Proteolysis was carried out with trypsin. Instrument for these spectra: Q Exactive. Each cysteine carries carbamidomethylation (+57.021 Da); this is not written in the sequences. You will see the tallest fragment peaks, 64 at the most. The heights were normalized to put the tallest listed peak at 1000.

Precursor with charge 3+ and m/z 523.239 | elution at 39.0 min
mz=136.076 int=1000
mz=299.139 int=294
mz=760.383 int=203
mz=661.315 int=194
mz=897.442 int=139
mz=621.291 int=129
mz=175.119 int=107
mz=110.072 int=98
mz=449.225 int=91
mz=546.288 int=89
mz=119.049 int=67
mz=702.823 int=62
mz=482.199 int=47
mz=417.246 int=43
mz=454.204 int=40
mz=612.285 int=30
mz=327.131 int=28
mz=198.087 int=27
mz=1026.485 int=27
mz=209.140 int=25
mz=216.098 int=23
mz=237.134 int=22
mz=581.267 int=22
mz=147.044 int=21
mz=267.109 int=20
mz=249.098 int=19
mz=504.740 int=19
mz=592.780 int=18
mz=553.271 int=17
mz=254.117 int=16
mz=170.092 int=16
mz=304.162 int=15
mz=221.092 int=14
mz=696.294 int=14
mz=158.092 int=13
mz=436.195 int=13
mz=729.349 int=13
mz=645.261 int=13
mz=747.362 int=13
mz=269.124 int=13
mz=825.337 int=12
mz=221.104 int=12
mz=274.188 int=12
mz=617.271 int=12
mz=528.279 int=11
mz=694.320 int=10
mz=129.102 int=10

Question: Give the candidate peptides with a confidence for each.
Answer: YYGGTEHVDELER
P(correct): 99%
Next best: none

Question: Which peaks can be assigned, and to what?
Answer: 110.072 = immonium H; 136.076 = immonium Y; 158.092 = y1-17; 175.119 = y1; 198.087 = int. GGT-18; 209.140 = int. HV-28; 216.098 = int. GGT; 221.092 = int. YG; 237.134 = int. HV; 249.098 = int. EH-18; 267.109 = int. EH; 299.139 = a2; 304.162 = y2; 327.131 = b2; 417.246 = y3; 449.225 = y7^2+; 454.204 = b8^2+; 504.740 = y8-18^2+; 528.279 = y4-18; 546.288 = y4; 592.780 = y10^2+; 612.285 = y11-18^2+; 621.291 = y11^2+; 661.315 = y5; 702.823 = y12^2+; 760.383 = y6; 897.442 = y7; 1026.485 = y8

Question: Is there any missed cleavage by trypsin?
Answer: No missed sites.